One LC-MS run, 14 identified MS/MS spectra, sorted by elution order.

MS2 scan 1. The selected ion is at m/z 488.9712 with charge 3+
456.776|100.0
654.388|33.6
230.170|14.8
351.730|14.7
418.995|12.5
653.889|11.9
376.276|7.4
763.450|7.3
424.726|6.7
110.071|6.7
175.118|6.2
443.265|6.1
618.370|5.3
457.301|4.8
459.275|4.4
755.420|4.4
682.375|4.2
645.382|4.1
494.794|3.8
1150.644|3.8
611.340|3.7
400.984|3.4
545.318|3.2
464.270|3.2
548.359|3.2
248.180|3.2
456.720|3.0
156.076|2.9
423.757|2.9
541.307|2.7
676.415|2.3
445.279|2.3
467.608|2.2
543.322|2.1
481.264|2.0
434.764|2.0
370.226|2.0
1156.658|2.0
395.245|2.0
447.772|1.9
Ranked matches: {"[+229.1629]-K[+229.1629]DSGAATK[+229.1629]": "almost certain, 99%"}
Precursor error: +0.1 ppm; Cleavages seen: 6 of 7; Protein: Lipase maturation factor (LMF2, A0ABI7Z643); Organism: Felis catus; Precursor neutral mass: 1463.892 Da; Stretches of unproven order: K1-D2
Peak labels: cleaved tag at 230.170, b2^2 at 351.730, y1 at 376.276, b3^2 at 395.245, b4^2 at 423.757, b5^2 at 459.275, b6^2 at 494.794, b7^2 at 545.318, y3 at 548.359, y5 at 676.415, y6 at 763.450

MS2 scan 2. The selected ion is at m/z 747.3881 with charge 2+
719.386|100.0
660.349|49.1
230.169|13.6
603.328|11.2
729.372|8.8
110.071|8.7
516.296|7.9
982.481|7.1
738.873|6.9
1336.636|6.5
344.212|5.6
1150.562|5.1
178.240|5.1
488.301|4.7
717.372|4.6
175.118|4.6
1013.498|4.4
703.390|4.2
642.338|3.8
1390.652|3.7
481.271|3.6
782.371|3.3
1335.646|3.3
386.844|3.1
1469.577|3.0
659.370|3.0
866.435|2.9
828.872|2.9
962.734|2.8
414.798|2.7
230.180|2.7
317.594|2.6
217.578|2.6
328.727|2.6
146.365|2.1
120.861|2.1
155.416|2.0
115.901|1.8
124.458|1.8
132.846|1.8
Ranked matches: {"[+229.1629]-NHFTVAQYER": "highly likely, 90%"}
Precursor error: -0.6 ppm; Cleavages seen: 4 of 9; Protein: Sulfotransferase (LOC101086557, A0ABI7X3L8); Organism: Felis catus; Precursor neutral mass: 1492.762 Da; Stretches of unproven order: T4-E9
Peak labels: immonium H at 110.071, y1 at 175.118, cleaved tag at 230.169, b1 at 344.212, b2 at 481.271, prec-NH3^2 at 738.873, y7 at 866.435, y8 at 1013.498, y9 at 1150.562

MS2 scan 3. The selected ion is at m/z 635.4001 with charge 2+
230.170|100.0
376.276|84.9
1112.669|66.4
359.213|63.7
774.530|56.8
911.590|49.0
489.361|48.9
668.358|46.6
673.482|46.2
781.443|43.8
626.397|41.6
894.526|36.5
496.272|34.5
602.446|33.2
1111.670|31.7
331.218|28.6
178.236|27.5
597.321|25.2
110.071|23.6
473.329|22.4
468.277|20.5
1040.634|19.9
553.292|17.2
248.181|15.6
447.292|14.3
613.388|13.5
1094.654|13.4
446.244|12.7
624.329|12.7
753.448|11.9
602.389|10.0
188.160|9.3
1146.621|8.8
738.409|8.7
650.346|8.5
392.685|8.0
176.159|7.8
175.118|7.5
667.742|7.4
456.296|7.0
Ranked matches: {"[+229.1629]-EHTALLK[+229.1629]": "almost certain, 99%"}
Precursor error: -0.1 ppm; Cleavages seen: 6 of 6; Precursor neutral mass: 1268.786 Da; Stretches of unproven order: none
Peak labels: immonium H at 110.071, cleaved tag at 230.170, a1 at 331.218, b1 at 359.213, y1 at 376.276, y6-H2O^2 at 447.292, y6^2 at 456.296, a2 at 468.277, y2 at 489.361, b2 at 496.272, b3 at 597.321, y3 at 602.446, prec-H2O^2 at 626.397, b4-H2O at 650.346, b4 at 668.358, y4 at 673.482, a5 at 753.448, y5 at 774.530, b5 at 781.443, b6 at 894.526, y6 at 911.590

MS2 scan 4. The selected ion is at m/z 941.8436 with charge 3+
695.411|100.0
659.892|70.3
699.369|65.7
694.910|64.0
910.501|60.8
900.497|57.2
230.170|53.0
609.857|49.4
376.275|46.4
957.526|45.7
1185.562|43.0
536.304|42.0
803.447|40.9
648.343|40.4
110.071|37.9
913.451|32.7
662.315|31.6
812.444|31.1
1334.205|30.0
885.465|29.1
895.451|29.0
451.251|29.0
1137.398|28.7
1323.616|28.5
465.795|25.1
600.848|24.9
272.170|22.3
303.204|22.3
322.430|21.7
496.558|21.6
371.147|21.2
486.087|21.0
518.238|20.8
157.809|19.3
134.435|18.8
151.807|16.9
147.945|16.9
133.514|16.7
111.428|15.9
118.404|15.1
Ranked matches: {"[+229.1629]-K[+229.1629]NLDSTTVAIHDEEIYC[+57.0215]K[+229.1629]": "highly likely, 90%"}
Precursor error: -0.1 ppm; Cleavages seen: 7 of 17; Protein: Cysteine and glycine-rich protein 2 (CSRP2, A0ABI7WVF4); Organism: Felis catus; Precursor neutral mass: 2822.509 Da; Stretches of unproven order: K1-T7, V8-A9, I10-H11, D12-E14
Peak labels: immonium H at 110.071, cleaved tag at 230.170, y1 at 376.275, y2 at 536.304, b7-H2O^2 at 600.848, b7^2 at 609.857, b9^2 at 694.910, b9^2+i at 695.411, y3 at 699.369, y4 at 812.444, y13-H2O^2 at 895.451, y7 at 1185.562

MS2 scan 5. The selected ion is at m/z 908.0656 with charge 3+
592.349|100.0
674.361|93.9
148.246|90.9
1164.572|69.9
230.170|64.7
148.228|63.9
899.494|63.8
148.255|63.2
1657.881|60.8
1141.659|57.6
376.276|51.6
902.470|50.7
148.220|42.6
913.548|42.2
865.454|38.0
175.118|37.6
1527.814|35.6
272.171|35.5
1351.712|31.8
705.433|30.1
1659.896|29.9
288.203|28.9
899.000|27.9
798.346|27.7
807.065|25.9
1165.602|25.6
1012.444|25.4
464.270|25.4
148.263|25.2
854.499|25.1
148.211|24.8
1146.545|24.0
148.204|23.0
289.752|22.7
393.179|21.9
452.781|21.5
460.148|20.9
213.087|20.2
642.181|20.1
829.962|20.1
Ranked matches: {"[+229.1629]-FM[+15.9949]C[+57.0215]NVDC[+57.0215]QEEPDSC[+57.0215]ISEK[+229.1629]": "highly likely, 90%"}
Precursor error: -1.7 ppm; Cleavages seen: 7 of 17; Protein: Alpha-galactosidase (GLA, A0ABI7Y955); Organism: Felis catus; Precursor neutral mass: 2721.175 Da; Stretches of unproven order: F1-N4, V5-D6, C7-E10, P11-S13, S16-E17
Peak labels: cleaved tag at 230.170, y1 at 376.276, PDSC[+57.0215] internal at 460.148, y3 at 592.349, y4 at 705.433, b4 at 798.346, y5 at 865.454, b6 at 1012.444, y8 at 1164.572

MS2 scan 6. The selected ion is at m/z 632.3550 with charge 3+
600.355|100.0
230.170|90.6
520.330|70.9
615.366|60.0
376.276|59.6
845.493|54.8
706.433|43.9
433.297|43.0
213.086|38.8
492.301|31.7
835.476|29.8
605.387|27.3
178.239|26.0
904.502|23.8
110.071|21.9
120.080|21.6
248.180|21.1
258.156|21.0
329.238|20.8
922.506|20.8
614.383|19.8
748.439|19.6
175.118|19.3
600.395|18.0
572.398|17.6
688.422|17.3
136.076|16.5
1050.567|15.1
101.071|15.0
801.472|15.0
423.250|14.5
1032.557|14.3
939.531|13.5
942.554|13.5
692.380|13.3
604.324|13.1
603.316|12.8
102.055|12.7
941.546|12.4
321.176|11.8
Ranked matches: {"[+229.1629]-VYITESQPDLSGK[+229.1629]": "almost certain, 99%"}
Precursor error: -1.1 ppm; Cleavages seen: 11 of 12; Precursor neutral mass: 1894.043 Da; Stretches of unproven order: D9-L10
Peak labels: immonium Q at 101.071, immonium E at 102.055, immonium Y at 136.076, PD internal at 213.086, cleaved tag at 230.170, b1 at 329.238, y1 at 376.276, y6^2 at 423.250, y2 at 433.297, b2 at 492.301, y3 at 520.330, b3 at 605.387, b4-H2O at 688.422, b4 at 706.433, y5 at 748.439, b5 at 835.476, y6 at 845.493, b6-H2O at 904.502, b6 at 922.506, b7-H2O at 1032.557, b7 at 1050.567

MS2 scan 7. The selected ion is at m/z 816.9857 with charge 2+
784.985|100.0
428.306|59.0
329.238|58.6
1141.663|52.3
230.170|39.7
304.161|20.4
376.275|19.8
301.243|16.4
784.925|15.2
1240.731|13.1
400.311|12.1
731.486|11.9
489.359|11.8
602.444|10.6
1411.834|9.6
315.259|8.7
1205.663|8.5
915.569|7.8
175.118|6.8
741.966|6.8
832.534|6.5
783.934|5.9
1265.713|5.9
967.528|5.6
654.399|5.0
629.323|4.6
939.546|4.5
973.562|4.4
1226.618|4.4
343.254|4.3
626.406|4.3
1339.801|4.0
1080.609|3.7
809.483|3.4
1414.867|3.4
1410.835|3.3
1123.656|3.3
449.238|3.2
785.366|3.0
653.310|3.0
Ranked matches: {"[+229.1629]-VVPEM[+15.9949]TELLK[+229.1629]": "almost certain, 99%"}
Precursor error: -0.3 ppm; Cleavages seen: 8 of 9; Protein: Electron transfer flavoprotein subunit alpha, mitochondrial (ETFA, A0ABI7Y222); Organism: Felis catus; Precursor neutral mass: 1631.957 Da; Stretches of unproven order: P3-E4
Peak labels: cleaved tag at 230.170, a1 at 301.243, b1 at 329.238, y1 at 376.275, a2 at 400.311, b2 at 428.306, y2 at 489.359, y3 at 602.444, a4 at 626.406, b4 at 654.399, y4 at 731.486, prec-CH4SO^2 at 784.985, y5 at 832.534, y6-CH4SO at 915.569, b7-CH4SO at 967.528, b8-CH4SO at 1080.609, y8-CH4SO at 1141.663, y8 at 1205.663, y9-CH4SO at 1240.731

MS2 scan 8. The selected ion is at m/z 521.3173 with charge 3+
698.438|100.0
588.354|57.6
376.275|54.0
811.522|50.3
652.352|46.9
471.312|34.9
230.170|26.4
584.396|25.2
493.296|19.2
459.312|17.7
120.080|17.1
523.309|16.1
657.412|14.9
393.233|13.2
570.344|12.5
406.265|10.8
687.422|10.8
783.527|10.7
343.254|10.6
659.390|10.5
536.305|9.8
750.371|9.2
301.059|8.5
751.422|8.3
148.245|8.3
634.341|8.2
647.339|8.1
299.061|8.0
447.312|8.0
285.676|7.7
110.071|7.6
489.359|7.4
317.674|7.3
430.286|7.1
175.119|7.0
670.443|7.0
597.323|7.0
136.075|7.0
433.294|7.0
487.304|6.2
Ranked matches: {"[+229.1629]-LQLNLVEM[+15.9949]K[+229.1629]": "almost certain, 99%"}
Precursor error: -0.9 ppm; Cleavages seen: 8 of 8; Protein: Dimethylargininase (DDAH1, A0ABI7YPM5); Organism: Felis catus; Precursor neutral mass: 1560.930 Da; Stretches of unproven order: none
Peak labels: cleaved tag at 230.170, y3-H2O^2 at 317.674, b1 at 343.254, y1 at 376.275, y2-CH4SO at 459.312, b2 at 471.312, y2 at 523.309, b3 at 584.396, y3-CH4SO at 588.354, y3-H2O at 634.341, y3 at 652.352, a4 at 670.443, y4-CH4SO at 687.422, b4 at 698.438, y4 at 751.422, a5 at 783.527, b5 at 811.522

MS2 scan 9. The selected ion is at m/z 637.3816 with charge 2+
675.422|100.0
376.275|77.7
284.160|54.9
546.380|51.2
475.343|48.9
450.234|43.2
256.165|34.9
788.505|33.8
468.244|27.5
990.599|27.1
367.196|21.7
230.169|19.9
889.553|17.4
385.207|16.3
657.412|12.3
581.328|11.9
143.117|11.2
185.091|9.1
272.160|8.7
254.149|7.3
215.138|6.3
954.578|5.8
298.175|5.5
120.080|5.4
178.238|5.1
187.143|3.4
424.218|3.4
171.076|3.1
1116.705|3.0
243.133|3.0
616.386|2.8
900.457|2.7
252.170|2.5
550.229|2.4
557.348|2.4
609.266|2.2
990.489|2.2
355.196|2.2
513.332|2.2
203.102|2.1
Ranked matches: {"[+42.0106]-AGITTIEAVK[+229.1629]": "almost certain, 99%"}
Precursor error: -0.4 ppm; Cleavages seen: 8 of 9; Protein: Tropomyosin 3 (TPM3, A0ABI7ZJF8); Organism: Felis catus; Precursor neutral mass: 1272.749 Da; Stretches of unproven order: A1-G2
Peak labels: b2 at 171.076, TT-H2O internal at 185.091, IT-CO internal at 187.143, TT internal at 203.102, IT internal at 215.138, cleaved tag at 230.169, IE internal at 243.133, GIT-H2O internal at 254.149, a3 at 256.165, GIT internal at 272.160, b3 at 284.160, b4-H2O at 367.196, y1 at 376.275, b4 at 385.207, b5-H2O at 468.244, y2 at 475.343, y3 at 546.380, b6-H2O at 581.328, y4-H2O at 657.412, y4 at 675.422, y5 at 788.505, y6 at 889.553, y7 at 990.599

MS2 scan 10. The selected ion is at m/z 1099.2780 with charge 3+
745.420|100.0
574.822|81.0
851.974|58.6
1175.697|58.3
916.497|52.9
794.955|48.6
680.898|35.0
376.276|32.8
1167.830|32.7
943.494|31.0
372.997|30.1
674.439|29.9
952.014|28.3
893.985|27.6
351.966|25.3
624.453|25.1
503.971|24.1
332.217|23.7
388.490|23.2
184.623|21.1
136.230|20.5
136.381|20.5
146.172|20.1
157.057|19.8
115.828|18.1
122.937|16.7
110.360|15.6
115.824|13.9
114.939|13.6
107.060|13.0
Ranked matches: {"[+229.1629]-SLK[+229.1629]DMDLVEVNEAFAPQYLAVQK[+229.1629]": "highly likely, 90%"}
Precursor error: -0.6 ppm; Cleavages seen: 10 of 22; Protein: Acetyl-CoA acyltransferase 2 (ACAA2, A0ABI7Y556); Organism: Felis catus; Precursor neutral mass: 3294.812 Da; Stretches of unproven order: S1-D6, L7-V8, F14-A15, P16-L19, A20-Q22
Peak labels: y1 at 376.276, b6^2 at 574.822, y4 at 674.439, b8^2 at 680.898, b9^2 at 745.420, b10^2 at 794.955, b11^2 at 851.974, b12^2 at 916.497, b13-NH3^2 at 943.494, b13^2 at 952.014, y8 at 1175.697

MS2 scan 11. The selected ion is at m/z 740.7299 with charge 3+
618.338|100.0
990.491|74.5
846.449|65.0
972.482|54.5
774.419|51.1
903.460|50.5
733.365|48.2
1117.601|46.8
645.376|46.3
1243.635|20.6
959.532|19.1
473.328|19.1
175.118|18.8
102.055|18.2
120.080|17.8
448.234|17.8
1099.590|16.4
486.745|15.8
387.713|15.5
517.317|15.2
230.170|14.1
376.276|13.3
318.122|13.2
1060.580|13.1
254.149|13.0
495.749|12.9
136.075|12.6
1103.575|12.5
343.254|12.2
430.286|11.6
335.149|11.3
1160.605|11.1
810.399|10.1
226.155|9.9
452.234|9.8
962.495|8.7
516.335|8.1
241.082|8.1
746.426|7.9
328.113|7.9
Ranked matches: {"[+229.1629]-LSSQEESIGTLLDGIIC[+57.0215]R": "almost certain, 99%"}
Precursor error: +0.4 ppm; Cleavages seen: 16 of 17; Protein: TP53RK binding protein (TPRKB, A0ABI7XEZ8); Organism: Felis catus; Precursor neutral mass: 2219.168 Da; Stretches of unproven order: G14-I15
Peak labels: immonium E at 102.055, y1 at 175.118, cleaved tag at 230.170, y2-NH3 at 318.122, y2 at 335.149, b1 at 343.254, b2 at 430.286, y3 at 448.234, b3 at 517.317, y5 at 618.338, b4 at 645.376, y6 at 733.365, a5 at 746.426, b5 at 774.419, y7 at 846.449, b6 at 903.460, y8 at 959.532, a7 at 962.495, b7-H2O at 972.482, b7 at 990.491, y9 at 1060.580, y10-H2O at 1099.590, b8 at 1103.575, y10 at 1117.601, b9 at 1160.605, b10-H2O at 1243.635

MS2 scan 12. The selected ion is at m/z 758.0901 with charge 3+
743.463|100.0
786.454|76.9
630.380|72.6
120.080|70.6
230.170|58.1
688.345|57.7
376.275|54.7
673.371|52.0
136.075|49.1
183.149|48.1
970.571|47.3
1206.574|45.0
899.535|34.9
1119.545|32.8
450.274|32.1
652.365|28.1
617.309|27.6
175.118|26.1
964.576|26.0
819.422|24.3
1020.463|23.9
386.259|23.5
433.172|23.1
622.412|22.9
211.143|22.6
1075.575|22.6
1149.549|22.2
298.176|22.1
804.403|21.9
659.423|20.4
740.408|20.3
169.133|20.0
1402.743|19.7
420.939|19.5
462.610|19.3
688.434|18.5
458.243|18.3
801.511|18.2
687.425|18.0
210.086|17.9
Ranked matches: {"[+229.1629]-GVPFLPLLGGC[+57.0215]IDDTILSR": "highly likely, 90%"}
Precursor error: -0.7 ppm; Cleavages seen: 7 of 18; Protein: Large ribosomal subunit protein uL10m (MRPL10, A0ABI8AJM4); Organism: Felis catus; Precursor neutral mass: 2271.248 Da; Stretches of unproven order: G1-V2, P3-F4, P6-L8, G10-I12, D13-S18
Peak labels: immonium F at 120.080, y1 at 175.118, cleaved tag at 230.170, b2 at 386.259, y8-NH3^2 at 458.243, b4 at 630.380, b5 at 743.463, y7 at 819.422, y10 at 1149.549, y11 at 1206.574

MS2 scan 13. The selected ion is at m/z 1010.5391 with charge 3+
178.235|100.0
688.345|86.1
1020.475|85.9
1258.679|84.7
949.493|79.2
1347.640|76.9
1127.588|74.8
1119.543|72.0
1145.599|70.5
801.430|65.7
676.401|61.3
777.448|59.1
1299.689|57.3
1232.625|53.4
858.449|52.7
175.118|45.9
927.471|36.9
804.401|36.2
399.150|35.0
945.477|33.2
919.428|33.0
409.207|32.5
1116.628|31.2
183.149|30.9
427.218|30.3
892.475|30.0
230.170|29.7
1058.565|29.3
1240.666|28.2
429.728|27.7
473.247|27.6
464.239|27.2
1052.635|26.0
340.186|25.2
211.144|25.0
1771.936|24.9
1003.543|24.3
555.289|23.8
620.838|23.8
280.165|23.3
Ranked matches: {"[+229.1629]-GEGSGALGSLSLPLSELLVTDQLC[+57.0215]LDR": "almost certain, 99%"}
Precursor error: +0.0 ppm; Cleavages seen: 13 of 26; Protein: Extended synaptotagmin 1 (ESYT1, A0ABI7ZPZ3); Organism: Felis catus; Precursor neutral mass: 3028.595 Da; Stretches of unproven order: G1-A6, P13-L17, Q22-D26
Peak labels: y1 at 175.118, LP-CO internal at 183.149, LP internal at 211.144, cleaved tag at 230.170, PLSE internal at 427.218, b6 at 688.345, b7 at 801.430, y6 at 804.401, b8 at 858.449, y7 at 919.428, b9-H2O at 927.471, b9 at 945.477, y8 at 1020.475, b10 at 1058.565, y9 at 1119.543, b11-H2O at 1127.588, b11 at 1145.599, y10 at 1232.625, b12-H2O at 1240.666, b12 at 1258.679, y15 at 1771.936

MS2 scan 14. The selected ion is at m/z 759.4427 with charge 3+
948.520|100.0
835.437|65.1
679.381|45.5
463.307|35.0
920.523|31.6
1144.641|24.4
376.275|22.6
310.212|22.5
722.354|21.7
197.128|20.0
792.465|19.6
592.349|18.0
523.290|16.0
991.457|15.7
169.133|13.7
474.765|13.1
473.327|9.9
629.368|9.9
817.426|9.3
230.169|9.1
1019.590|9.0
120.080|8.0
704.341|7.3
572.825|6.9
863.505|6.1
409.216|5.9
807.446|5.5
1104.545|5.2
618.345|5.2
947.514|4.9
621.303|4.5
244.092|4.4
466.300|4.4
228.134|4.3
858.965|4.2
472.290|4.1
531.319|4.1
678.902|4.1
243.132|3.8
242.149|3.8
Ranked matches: {"[+229.1629]-DEFTIIPVLVGALSESK[+229.1629]": "almost certain, 99%"}
Precursor error: -0.8 ppm; Cleavages seen: 13 of 16; Protein: Protein MEMO1 (MEMO1, A0ABI7WR99); Organism: Felis catus; Precursor neutral mass: 2275.306 Da; Stretches of unproven order: D1-F3, P7-V8
Peak labels: immonium F at 120.080, PV-CO internal at 169.133, PV internal at 197.128, VGA internal at 228.134, cleaved tag at 230.169, GAL internal at 242.149, IPV internal at 310.212, y1 at 376.275, y2 at 463.307, PVLVG internal at 466.300, y3 at 592.349, b3 at 621.303, y4 at 679.381, b4-H2O at 704.341, b4 at 722.354, y5 at 792.465, a5 at 807.446, b5-H2O at 817.426, b5 at 835.437, y6 at 863.505, y7 at 920.523, b6 at 948.520, y8 at 1019.590, b8 at 1144.641

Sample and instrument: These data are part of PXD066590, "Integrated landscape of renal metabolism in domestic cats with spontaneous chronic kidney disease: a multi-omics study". Species sampled: Felis catus. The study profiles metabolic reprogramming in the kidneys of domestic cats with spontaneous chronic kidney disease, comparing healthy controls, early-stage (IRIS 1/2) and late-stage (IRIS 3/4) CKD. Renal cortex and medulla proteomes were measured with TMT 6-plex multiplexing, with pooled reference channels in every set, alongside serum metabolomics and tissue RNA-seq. Sample details: material: kidney cortex. Proteolytic enzyme: trypsin. Spectrometer: Orbitrap Fusion Lumos.